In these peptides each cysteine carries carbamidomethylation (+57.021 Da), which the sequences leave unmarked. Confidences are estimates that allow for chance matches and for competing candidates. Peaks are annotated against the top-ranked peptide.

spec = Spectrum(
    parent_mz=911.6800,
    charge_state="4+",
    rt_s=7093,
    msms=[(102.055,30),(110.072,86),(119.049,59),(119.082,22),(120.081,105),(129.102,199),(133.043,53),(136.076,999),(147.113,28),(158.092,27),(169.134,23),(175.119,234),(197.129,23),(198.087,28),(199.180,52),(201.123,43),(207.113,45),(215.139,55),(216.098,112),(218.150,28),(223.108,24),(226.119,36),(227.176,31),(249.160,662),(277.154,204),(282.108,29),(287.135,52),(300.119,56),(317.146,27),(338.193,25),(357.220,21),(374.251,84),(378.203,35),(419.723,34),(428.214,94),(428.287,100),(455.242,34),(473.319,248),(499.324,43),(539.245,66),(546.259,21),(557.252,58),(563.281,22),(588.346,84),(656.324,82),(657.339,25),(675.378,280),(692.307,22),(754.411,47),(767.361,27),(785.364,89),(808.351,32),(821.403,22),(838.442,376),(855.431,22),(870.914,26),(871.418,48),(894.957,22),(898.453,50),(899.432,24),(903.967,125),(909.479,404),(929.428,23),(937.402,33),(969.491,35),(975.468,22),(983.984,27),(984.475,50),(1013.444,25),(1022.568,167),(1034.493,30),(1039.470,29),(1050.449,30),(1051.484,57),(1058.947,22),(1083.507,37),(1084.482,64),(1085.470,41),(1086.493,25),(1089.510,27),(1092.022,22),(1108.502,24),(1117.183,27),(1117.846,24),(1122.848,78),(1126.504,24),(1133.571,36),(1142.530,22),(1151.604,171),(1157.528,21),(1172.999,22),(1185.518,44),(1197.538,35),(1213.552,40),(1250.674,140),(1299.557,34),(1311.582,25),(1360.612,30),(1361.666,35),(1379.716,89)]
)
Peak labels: Imm-E = 102.055, Imm-F = 120.081, Imm-C(cam) = 133.043, Imm-Y = 136.076, y1-NH3 = 158.092, y1 = 175.119, int(LT-H2O) = 197.129, int(TN-H2O) = 198.087, int(LT) = 215.139, int(TN) = 216.098, a2 = 249.160, b2 = 277.154, int(PSD-H2O) = 282.108, int(TNA) = 287.135, int(PSD) = 300.119, y6²⁺ = 338.193, y3-NH3 = 357.220, y3 = 374.251, b3 = 378.203, y7²⁺ = 419.723, int(PSDK) = 428.214, y8²⁺ = 455.242, y4 = 473.319, b5-NH3 = 546.259, int(PSDKE) = 557.252, b5 = 563.281, y5 = 588.346, y17³⁺ = 656.324, y6 = 675.378, y13²⁺ = 754.411, y7-NH3 = 821.403, y7 = 838.442, y15²⁺ = 855.431, y30⁴⁺ = 870.914, y16-H2O²⁺ = 894.957, y16²⁺ = 903.967, y8 = 909.479, b8 = 969.491, y17-NH3²⁺ = 975.468, y17²⁺ = 983.984, y9 = 1022.568, y18²⁺ = 1034.493, y27³⁺ = 1051.484, y19-NH3²⁺ = 1083.507, y28³⁺ = 1089.510, y19²⁺ = 1092.022, y20²⁺ = 1142.530, y10 = 1151.604, b10 = 1213.552, y11 = 1250.674, b22²⁺ = 1311.582, b11 = 1360.612, y12 = 1379.716
Putative peptide: YLTNAYSRDEFTN(deam)TCPSDKEVEIAYSDVAKR
Assignment confidence: 85%
Runners-up: YLTNAYSRDEFTNTCPSDKEVEIAYSDVAKR as its M+1 isotope (15%)
A deamidated peptide is hard to tell from a heavier isotope of the unmodified one.
Precursor error: +3.4 ppm
Backbone bonds with an ion: 25 of 30
Source protein: Chloride intracellular channel protein 4 (CLIC4, Q9Y696)
Residues: 220-250
Protein's organism: Homo sapiens
Residues the ladder does not order: Y6-R8, D9-E10, S17-D18, A29-K30

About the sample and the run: Source species: Homo sapiens. Sample conditions: material: primary fibroblasts; treatment: interleukin 1-beta; extract: cytoplasmic fraction; method: Q Exactive, data-dependent, label-free. Proteolytic enzyme: trypsin. The technique used to fragment the peptides was HCD.